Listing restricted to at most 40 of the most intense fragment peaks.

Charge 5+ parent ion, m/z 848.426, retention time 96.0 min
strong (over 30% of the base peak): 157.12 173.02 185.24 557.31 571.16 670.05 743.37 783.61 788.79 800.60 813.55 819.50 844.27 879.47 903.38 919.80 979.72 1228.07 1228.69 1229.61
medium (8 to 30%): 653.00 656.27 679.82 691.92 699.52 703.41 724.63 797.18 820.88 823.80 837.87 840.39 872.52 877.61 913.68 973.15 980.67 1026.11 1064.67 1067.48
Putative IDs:
1. AITPDRWLNEGETVTVGGLTFDIWHAPGHSPGSVVFMSR as its M+1 isotope: uncertain, 40%
Neutral mass: 4237.094 Da (M+1 peak)
Assignments: 979.72 -> y9, 679.82 -> y13(2+), 783.61 -> y15(2+), 743.37 -> y20(3+), 1228.07 -> y23(2+), 819.50 -> y23(3+), 185.24 -> b2, 840.39 -> b7, 1067.48 -> b9, 691.92 -> b12(2+), 157.12 -> a2 or y1-H2O, 980.67 -> y9+i

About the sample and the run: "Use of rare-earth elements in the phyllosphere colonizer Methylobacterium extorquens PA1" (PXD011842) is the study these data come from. The specimen is from Methylorubrum extorquens PA1. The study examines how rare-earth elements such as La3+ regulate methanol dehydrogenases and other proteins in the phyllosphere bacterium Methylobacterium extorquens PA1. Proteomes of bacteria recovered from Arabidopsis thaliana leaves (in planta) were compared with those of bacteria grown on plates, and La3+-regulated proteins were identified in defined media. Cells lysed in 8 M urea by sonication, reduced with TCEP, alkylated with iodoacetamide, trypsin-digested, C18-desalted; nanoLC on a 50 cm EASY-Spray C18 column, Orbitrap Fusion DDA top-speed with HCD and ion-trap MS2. The sample: strain: PA1; material: bacterial cells. The peptides come from proteins digested with trypsin. Measured on Orbitrap Fusion (HCD). The fragment scans are low resolution (about ±0.5 m/z).